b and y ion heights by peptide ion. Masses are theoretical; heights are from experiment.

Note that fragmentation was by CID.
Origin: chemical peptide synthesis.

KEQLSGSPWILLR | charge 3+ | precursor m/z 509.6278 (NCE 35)
399.255 : 100 = y6(2+)
730.373 : 39 = b7
401.287 : 36 = y3
514.371 : 19 = y4
563.798 : 18 = b10(2+)
288.203 : 14 = y2
620.340 : 13 = b11(2+)
499.287 : 12 = b4
700.450 : 11 = y5
797.503 : 10 = y6
676.882 : 7 = b12(2+)
257.689 : 6 = y4(2+)
365.690 : 6 = b7(2+)
414.217 : 5 = b8(2+)
442.771 : 5 = y7(2+)
1013.505 : 4 = b9
643.341 : 4 = b6
586.320 : 4 = b5
175.119 : 3 = y1
471.282 : 3 = y8(2+)
293.663 : 2 = b5(2+)
386.203 : 1 = b3
699.891 : 1 = y12(2+)
571.340 : 1 = y10(2+)
635.369 : 1 = y11(2+)
322.174 : 1 = b6(2+)
827.426 : 1 = b8
350.729 : 1 = y5(2+)
201.147 : 1 = y3(2+)
941.557 : 1 = y8
884.535 : 1 = y7
250.147 : 1 = b4(2+)
1126.589 : 1 = b10
1028.589 : 1 = y9
1239.673 : 1 = b11
507.256 : 1 = b9(2+)

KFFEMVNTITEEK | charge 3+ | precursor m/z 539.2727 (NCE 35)
506.246 : 100 = y4
683.322 : 94 = b5
499.244 : 58 = b8(2+)
391.699 : 52 = b6(2+)
735.353 : 50 = b12(2+)
782.391 : 46 = b6
834.420 : 40 = y7
417.714 : 39 = y7(2+)
555.786 : 33 = b9(2+)
552.282 : 33 = b4
276.155 : 27 = y2
276.171 : 27 = b2
619.330 : 26 = y5
720.377 : 24 = y6
896.433 : 16 = b7
467.248 : 15 = y8(2+)
606.310 : 14 = b10(2+)
405.198 : 14 = y3
448.720 : 12 = b7(2+)
423.239 : 9 = b3
997.481 : 9 = b8
597.290 : 8 = y10(2+)
360.692 : 8 = y6(2+)
342.165 : 5 = b5(2+)
744.358 : 5 = y12(2+)
310.169 : 5 = y5(2+)
212.123 : 1 = b3(2+)
203.103 : 1 = y3(2+)
933.489 : 1 = y8

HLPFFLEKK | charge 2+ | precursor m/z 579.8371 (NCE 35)
908.524 : 100 = y7
251.150 : 41 = b2
884.466 : 10 = b7
1012.561 : 5 = b8
511.308 : 4 = y8(2+)
1021.608 : 3 = y8
275.208 : 3 = y2
755.424 : 2 = b6
454.766 : 1 = y7(2+)
642.340 : 1 = b5
517.334 : 1 = y4
811.471 : 1 = y6
664.403 : 1 = y5
495.271 : 1 = b4
404.250 : 1 = y3
506.784 : 1 = b8(2+)
406.239 : 1 = y6(2+)
378.216 : 1 = b6(2+)
321.674 : 1 = b5(2+)
348.203 : 1 = b3
248.139 : 1 = b4(2+)

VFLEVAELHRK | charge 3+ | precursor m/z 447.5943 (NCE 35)
547.819 : 100 = y9(2+)
621.354 : 33 = y10(2+)
247.144 : 19 = b2
491.277 : 13 = y8(2+)
426.756 : 4 = y7(2+)
277.182 : 2 = y4(2+)
360.228 : 2 = b3
377.222 : 1 = y6(2+)
597.835 : 1 = b10(2+)
489.271 : 1 = b4
788.419 : 1 = b7
341.703 : 1 = y5(2+)
588.339 : 1 = b5
659.376 : 1 = b6
553.357 : 1 = y4
440.273 : 1 = y3
682.399 : 1 = y5
303.214 : 1 = y2
152.111 : 1 = y2(2+)
147.113 : 1 = y1
852.505 : 1 = y7
220.640 : 1 = y3(2+)

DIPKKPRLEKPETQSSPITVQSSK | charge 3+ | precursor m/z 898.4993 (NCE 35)
1056.568 : 100 = y19(2+)
1233.190 : 74 = y22(2+)
859.488 : 63 = y8
1120.616 : 58 = y20(2+)
1033.552 : 38 = y10
1123.131 : 29 = b20(2+)
946.520 : 29 = y9
1187.160 : 26 = b21(2+)
808.928 : 24 = y15(2+)
744.881 : 24 = y14(2+)
1073.597 : 23 = b19(2+)
1262.659 : 22 = y12
1205.736 : 22 = b10
830.973 : 19 = b14(2+)
1184.663 : 19 = y21(2+)
1023.073 : 18 = b18(2+)
649.352 : 17 = y6
874.489 : 12 = b15(2+)
1488.754 : 12 = y14
449.235 : 11 = y4
1077.641 : 11 = b9
1161.611 : 11 = y11
918.005 : 10 = b16(2+)
1274.193 : 10 = b23(2+)
603.372 : 9 = b10(2+)
321.177 : 9 = y3
548.304 : 7 = y5
766.943 : 7 = b13(2+)
966.531 : 5 = b17(2+)
762.436 : 5 = y7
582.361 : 4 = b5
948.599 : 3 = b8
1391.701 : 3 = y13
835.515 : 3 = b7
929.991 : 3 = y17(2+)
539.324 : 3 = b9(2+)
696.354 : 2 = y13(2+)
1008.042 : 2 = y18(2+)
651.898 : 2 = b11(2+)
430.248 : 2 = y8(2+)
1616.849 : 2 = y15
581.309 : 2 = y11(2+)
873.449 : 1 = y16(2+)
1431.832 : 1 = b12
1660.938 : 1 = b14
1289.732 : 1 = y23(2+)
473.764 : 1 = y9(2+)
326.171 : 1 = b3
679.414 : 1 = b6
340.211 : 1 = b6(2+)
325.179 : 1 = y6(2+)
1532.880 : 1 = b13
454.266 : 1 = b4
517.280 : 1 = y10(2+)
291.684 : 1 = b5(2+)
1302.789 : 1 = b11
1835.002 : 1 = b16

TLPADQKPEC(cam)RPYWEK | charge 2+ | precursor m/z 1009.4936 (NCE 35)
902.428 : 100 = y14(2+)
1264.578 : 28 = y9
760.869 : 12 = y11(2+)
936.441 : 8 = b15(2+)
1038.483 : 8 = y7
1520.731 : 5 = y11
626.314 : 4 = b6
878.452 : 4 = y6
722.351 : 4 = y5
1392.673 : 3 = y10
851.462 : 3 = b8
1296.636 : 2 = b11
958.970 : 2 = y15(2+)
625.298 : 1 = y4
462.235 : 1 = y3
570.771 : 1 = b10(2+)
1635.758 : 1 = y12
312.192 : 1 = b3
980.505 : 1 = b9
1393.689 : 1 = b12
498.256 : 1 = b5
584.266 : 1 = y8(2+)
1140.535 : 1 = b10
697.348 : 1 = b12(2+)
1167.525 : 1 = y8
1803.848 : 1 = y14
1556.753 : 1 = b13

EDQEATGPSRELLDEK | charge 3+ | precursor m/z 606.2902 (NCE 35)
622.828 : 100 = y11(2+)
572.304 : 89 = y10(2+)
658.346 : 75 = y12(2+)
722.868 : 44 = y13(2+)
573.215 : 34 = b5
543.793 : 21 = y9(2+)
786.897 : 12 = y14(2+)
276.155 : 6 = y2
504.266 : 5 = y4
657.302 : 5 = b12(2+)
771.358 : 5 = b14(2+)
713.844 : 4 = b13(2+)
746.393 : 3 = y6
844.410 : 2 = y15(2+)
617.350 : 2 = y5
451.751 : 2 = y7(2+)
495.267 : 2 = y8(2+)
391.182 : 2 = y3
502.178 : 1 = b4
373.135 : 1 = b3
674.263 : 1 = b6
245.077 : 1 = b2
835.879 : 1 = b15(2+)
731.284 : 1 = b7
536.239 : 1 = b10(2+)
828.337 : 1 = b8
309.179 : 1 = y5(2+)
600.760 : 1 = b11(2+)
915.369 : 1 = b9
1200.513 : 1 = b11
1143.600 : 1 = y10
902.494 : 1 = y7
1315.685 : 1 = y12
1244.648 : 1 = y11
196.095 : 1 = y3(2+)

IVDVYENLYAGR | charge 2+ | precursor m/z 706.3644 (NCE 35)
985.474 : 100 = y8
466.241 : 59 = y4
1199.569 : 59 = y10
822.410 : 52 = y7
693.368 : 33 = y6
328.187 : 29 = b3
303.178 : 24 = y3
946.488 : 21 = b8
427.255 : 18 = b4
1084.542 : 16 = y9
1180.589 : 16 = b10
1109.551 : 16 = b9
590.318 : 15 = b5
232.140 : 13 = y2
579.325 : 12 = y5
213.160 : 6 = b2
719.361 : 6 = b6
600.288 : 5 = y10(2+)
833.404 : 5 = b7
649.822 : 4 = y11(2+)
493.241 : 3 = y8(2+)
1237.610 : 3 = b11
1298.638 : 1 = y11
542.775 : 1 = y9(2+)
347.188 : 1 = y6(2+)

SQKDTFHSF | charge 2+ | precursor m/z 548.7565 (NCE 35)
466.217 : 100 = b8(2+)
881.415 : 55 = y7
422.701 : 40 = b7(2+)
753.320 : 36 = y6
844.395 : 31 = b7
441.211 : 28 = y7(2+)
216.098 : 24 = b2
459.220 : 21 = b4
253.118 : 19 = y2
638.293 : 17 = y5
390.177 : 16 = y3
707.336 : 13 = b6
166.086 : 6 = y1
537.246 : 5 = y4
505.241 : 5 = y8(2+)
560.267 : 5 = b5
344.193 : 4 = b3
931.427 : 2 = b8
377.164 : 1 = y6(2+)
269.126 : 1 = y4(2+)
230.114 : 1 = b4(2+)
354.172 : 1 = b6(2+)

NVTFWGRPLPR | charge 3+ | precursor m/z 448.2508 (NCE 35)
565.317 : 100 = y9(2+)
514.793 : 8 = y8(2+)
214.119 : 7 = b2
431.222 : 5 = b7(2+)
175.119 : 3 = y1
441.259 : 2 = y7(2+)
482.309 : 2 = y4
348.219 : 1 = y6(2+)
614.851 : 1 = y10(2+)
315.166 : 1 = b3
648.314 : 1 = b5
385.256 : 1 = y3
272.172 : 1 = y2
319.708 : 1 = y5(2+)
584.817 : 1 = b10(2+)
462.235 : 1 = b4
241.658 : 1 = y4(2+)
536.290 : 1 = b9(2+)
705.336 : 1 = b6
479.748 : 1 = b8(2+)
695.431 : 1 = y6
861.437 : 1 = b7
638.410 : 1 = y5
193.132 : 1 = y3(2+)

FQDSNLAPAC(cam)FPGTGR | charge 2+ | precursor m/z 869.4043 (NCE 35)
962.451 : 100 = y9
1033.488 : 28 = y10
776.357 : 24 = b7
487.262 : 14 = y5
705.320 : 8 = b6
1251.546 : 8 = b11
634.331 : 7 = y6
1146.572 : 5 = y11
794.361 : 5 = y7
1104.478 : 4 = b10
1462.674 : 3 = y14
944.447 : 2 = b9
1260.615 : 2 = y12
1347.647 : 2 = y13
731.841 : 2 = y14(2+)
391.161 : 1 = b3
592.236 : 1 = b5
390.210 : 1 = y4
795.870 : 1 = y15(2+)
1506.668 : 1 = b14
1348.599 : 1 = b12
478.193 : 1 = b4
276.134 : 1 = b2
1563.690 : 1 = b15
1405.620 : 1 = b13
333.188 : 1 = y3
674.327 : 1 = y13(2+)
433.203 : 1 = y8(2+)
573.790 : 1 = y11(2+)
517.248 : 1 = y10(2+)
1590.733 : 1 = y15
865.398 : 1 = y8

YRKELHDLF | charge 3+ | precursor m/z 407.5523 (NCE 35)
528.285 : 100 = b8(2+)
471.743 : 17 = b7(2+)
166.086 : 14 = y1
414.230 : 3 = b6(2+)
279.170 : 3 = y2
320.172 : 1 = b2
448.267 : 1 = b3
289.158 : 1 = b4(2+)
345.700 : 1 = b5(2+)
394.197 : 1 = y3
690.393 : 1 = b5
577.309 : 1 = b4
531.256 : 1 = y4
451.243 : 1 = y7(2+)
224.637 : 1 = b3(2+)
644.340 : 1 = y5
827.452 : 1 = b6
266.132 : 1 = y4(2+)
773.383 : 1 = y6
942.479 : 1 = b7
901.478 : 1 = y7
160.589 : 1 = b2(2+)

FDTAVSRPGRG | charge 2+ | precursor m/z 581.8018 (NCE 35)
450.754 : 100 = y9(2+)
386.215 : 8 = y4
544.286 : 5 = b10(2+)
777.389 : 3 = b7
542.316 : 2 = y5
263.103 : 2 = b2
364.150 : 2 = b3
400.230 : 1 = y8(2+)
508.268 : 1 = y10(2+)
435.187 : 1 = b4
534.256 : 1 = b5
629.348 : 1 = y6
364.712 : 1 = y7(2+)
389.198 : 1 = b7(2+)
315.178 : 1 = y6(2+)
728.416 : 1 = y7
289.162 : 1 = y3
271.662 : 1 = y5(2+)
799.453 : 1 = y8
232.140 : 1 = y2
900.501 : 1 = y9
621.288 : 1 = b6
931.463 : 1 = b9
466.235 : 1 = b9(2+)
874.442 : 1 = b8
1015.528 : 1 = y10